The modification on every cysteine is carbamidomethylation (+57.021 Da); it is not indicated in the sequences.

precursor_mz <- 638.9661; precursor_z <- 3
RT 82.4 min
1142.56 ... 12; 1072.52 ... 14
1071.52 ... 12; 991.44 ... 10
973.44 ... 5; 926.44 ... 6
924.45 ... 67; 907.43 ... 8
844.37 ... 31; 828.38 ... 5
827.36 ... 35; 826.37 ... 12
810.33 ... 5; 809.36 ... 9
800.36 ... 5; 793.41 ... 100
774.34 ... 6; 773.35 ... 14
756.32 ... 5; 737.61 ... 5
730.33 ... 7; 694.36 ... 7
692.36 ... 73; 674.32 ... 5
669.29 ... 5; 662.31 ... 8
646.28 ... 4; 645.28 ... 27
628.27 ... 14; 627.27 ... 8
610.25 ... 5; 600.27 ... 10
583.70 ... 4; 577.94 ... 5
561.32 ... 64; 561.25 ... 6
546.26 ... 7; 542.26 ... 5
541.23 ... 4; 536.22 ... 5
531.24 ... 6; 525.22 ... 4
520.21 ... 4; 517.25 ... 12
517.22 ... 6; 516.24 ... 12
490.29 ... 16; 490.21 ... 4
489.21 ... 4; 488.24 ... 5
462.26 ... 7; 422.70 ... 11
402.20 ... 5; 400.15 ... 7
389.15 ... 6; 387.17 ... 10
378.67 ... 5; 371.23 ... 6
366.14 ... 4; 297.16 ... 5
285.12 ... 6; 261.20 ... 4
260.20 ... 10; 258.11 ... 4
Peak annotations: y(4) (490.29) | y(5) (561.32) | y(6) (692.36) | y(7) (793.41) | y(8) (924.45) | y(9) (1071.52) | y(10) (1142.56) | b(5) (516.24) | b(6) (645.28) | b(7) (773.35) | b(8) (844.37) | b(9) (991.44) | y(3)-H2O (371.23) | y(8)-NH3 (907.43) | b(3)-H2O (285.12) | b(6)-H2O (627.27) | b(7)-NH3 (756.32) | b(8)-H2O (826.37) | b(8)-NH3 (827.36) | b(9)-H2O (973.44) | a(5) (488.24) | internal EQ (258.11) | internal STNV (402.20) | y(9) isotope (1072.52)
Assignment: NSTNVEQAFMTMATEIK
Reliability: secure, 99%
Precursor error: -5.1 ppm
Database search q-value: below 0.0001
Measured neutral mass: 1913.876 Da
Stretches of unproven order: N1-V5, T14-K17

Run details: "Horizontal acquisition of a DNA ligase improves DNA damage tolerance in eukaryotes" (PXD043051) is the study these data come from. The sample was prepared from Adineta vaga. Sample details: material: whole animal soluble protein extract. The digest was prepared with trypsin. Instrument: timsTOF Pro.